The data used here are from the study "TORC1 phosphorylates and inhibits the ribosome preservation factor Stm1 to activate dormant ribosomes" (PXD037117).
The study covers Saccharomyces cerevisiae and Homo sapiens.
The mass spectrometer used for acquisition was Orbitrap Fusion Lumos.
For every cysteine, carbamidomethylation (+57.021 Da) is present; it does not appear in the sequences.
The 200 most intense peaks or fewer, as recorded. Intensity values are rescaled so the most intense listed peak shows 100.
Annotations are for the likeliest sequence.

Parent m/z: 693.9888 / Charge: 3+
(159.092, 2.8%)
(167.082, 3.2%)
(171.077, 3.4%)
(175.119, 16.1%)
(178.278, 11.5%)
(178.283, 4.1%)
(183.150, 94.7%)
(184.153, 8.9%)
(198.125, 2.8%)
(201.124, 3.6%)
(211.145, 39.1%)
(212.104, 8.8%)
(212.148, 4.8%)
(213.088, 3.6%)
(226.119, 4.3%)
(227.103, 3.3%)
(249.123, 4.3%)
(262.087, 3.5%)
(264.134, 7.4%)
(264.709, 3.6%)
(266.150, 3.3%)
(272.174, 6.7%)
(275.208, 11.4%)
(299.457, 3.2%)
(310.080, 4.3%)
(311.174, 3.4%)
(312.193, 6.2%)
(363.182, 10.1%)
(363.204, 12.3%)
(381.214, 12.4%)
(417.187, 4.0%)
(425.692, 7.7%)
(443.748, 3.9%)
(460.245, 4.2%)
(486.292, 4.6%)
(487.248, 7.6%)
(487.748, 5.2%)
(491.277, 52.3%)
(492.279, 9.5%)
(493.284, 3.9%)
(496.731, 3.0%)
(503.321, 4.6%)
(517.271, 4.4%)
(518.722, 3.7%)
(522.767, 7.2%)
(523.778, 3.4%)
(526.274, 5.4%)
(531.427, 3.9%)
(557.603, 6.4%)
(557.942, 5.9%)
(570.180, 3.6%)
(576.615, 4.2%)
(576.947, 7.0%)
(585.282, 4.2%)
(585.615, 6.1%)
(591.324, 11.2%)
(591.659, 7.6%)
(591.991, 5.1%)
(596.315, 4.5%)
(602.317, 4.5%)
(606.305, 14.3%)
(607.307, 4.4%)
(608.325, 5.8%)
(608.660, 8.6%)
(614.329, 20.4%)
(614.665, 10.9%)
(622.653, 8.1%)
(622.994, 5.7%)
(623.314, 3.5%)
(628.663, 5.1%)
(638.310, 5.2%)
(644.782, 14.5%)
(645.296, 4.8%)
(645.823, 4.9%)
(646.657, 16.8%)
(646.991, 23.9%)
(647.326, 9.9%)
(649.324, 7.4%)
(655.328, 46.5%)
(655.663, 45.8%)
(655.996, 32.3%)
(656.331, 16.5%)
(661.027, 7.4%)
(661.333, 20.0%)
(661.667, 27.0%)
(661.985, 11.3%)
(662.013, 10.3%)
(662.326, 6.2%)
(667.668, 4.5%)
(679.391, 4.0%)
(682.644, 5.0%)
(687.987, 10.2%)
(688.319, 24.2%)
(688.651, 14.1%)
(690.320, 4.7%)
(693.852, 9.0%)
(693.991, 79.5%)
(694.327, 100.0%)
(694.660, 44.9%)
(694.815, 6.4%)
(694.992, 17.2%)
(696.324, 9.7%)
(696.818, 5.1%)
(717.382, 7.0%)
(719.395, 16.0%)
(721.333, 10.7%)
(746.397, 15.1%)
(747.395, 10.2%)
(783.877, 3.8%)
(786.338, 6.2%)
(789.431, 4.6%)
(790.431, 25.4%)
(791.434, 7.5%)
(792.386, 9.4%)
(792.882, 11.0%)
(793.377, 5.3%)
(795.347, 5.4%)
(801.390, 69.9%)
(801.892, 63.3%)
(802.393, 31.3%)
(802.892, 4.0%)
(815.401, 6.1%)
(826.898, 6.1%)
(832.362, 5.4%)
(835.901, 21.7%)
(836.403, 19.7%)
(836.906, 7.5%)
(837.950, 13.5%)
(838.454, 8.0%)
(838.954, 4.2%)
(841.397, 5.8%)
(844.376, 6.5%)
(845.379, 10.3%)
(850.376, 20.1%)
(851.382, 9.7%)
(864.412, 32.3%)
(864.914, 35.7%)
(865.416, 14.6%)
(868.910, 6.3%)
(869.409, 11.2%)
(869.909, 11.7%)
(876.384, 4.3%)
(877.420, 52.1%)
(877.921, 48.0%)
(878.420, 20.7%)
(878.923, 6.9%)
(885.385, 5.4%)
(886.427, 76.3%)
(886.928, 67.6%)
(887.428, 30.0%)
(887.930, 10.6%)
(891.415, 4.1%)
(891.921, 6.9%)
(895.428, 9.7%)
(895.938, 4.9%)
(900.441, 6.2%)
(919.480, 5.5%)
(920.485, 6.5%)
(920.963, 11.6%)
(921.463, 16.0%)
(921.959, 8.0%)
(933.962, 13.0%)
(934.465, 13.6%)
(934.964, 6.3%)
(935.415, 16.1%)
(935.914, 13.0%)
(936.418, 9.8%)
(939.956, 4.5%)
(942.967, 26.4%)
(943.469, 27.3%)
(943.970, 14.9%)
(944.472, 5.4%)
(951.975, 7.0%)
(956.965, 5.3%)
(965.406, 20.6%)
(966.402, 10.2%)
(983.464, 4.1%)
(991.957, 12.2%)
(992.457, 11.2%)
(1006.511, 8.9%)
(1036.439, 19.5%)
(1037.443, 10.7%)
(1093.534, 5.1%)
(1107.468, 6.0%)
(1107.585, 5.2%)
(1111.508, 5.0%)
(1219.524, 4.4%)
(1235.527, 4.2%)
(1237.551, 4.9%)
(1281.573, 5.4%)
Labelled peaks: y1+ = 175.119; a2+ = 183.150; a2+ iso1 = 184.153; b2+ = 211.145; b2+ iso1 = 212.148; b3+ = 312.193; y3+ = 363.182; b4-H3PO4+ = 381.214; y7++ = 425.692; b8++ = 487.248; b8++ iso1 = 487.748; y4+ = 491.277; y4+ iso1 = 492.279; y4+ iso2 = 493.284; y9++ = 518.722; b9++ = 522.767; y5+ = 606.305; y5+ iso1 = 607.307; prec-H3PO4+++ = 661.333; prec-H3PO4+++ iso1 = 661.667; prec-H3PO4+++ iso2 = 662.013; prec-H2O+++ = 687.987; prec-NH3+++ = 688.319; prec-NH3+++ iso1 = 688.651; prec+++ = 693.991; prec+++ iso1 = 694.327; prec+++ iso2 = 694.660; prec+++ iso3 = 694.992; y12++ = 696.324; y12++ iso1 = 696.818; y6+ = 721.333; b14-H2O++ = 786.338; y14-H2O++ = 792.386; y14-NH3++ = 792.882; y14-NH3++ iso1 = 793.377; b14++ = 795.347; y14++ = 801.390; y14++ iso1 = 801.892; y14++ iso2 = 802.393; y14++ iso3 = 802.892; y7-H2O+ = 832.362; y15-H3PO4++ = 835.901; y15-H3PO4++ iso1 = 836.403; y15-H3PO4++ iso2 = 836.906; y7+ = 850.376; y7+ iso1 = 851.382; y15-NH3++ = 876.384; y16-H3PO4++ = 886.427; y16-H3PO4++ iso1 = 886.928; y16-H3PO4++ iso2 = 887.428; y16-H3PO4++ iso3 = 887.930; y16++ = 935.415; y16++ iso1 = 935.914; y16++ iso2 = 936.418; y17-H3PO4++ = 942.967; y17-H3PO4++ iso1 = 943.469; y17-H3PO4++ iso2 = 943.970; y17-H3PO4++ iso3 = 944.472; y8+ = 965.406; y8+ iso1 = 966.402; y17++ = 991.957; y17++ iso1 = 992.457; y9+ = 1036.439; y9+ iso1 = 1037.443; y10+ = 1107.468; y11+ = 1235.527
Assignment: PLTS(+79.97)PLRQAADEDDKGMR
Assignment confidence: 99%
Mods: phosphorylation on S4 | Formula: C82H139N26O33PS | Monoisotopic mass: 2078.9456 Da | Error: -0.5 ppm | Share of listed intensity explained: 54% | Cleavages seen: 15 of 17 | Residues the ladder does not order: P5-L6, G16-M17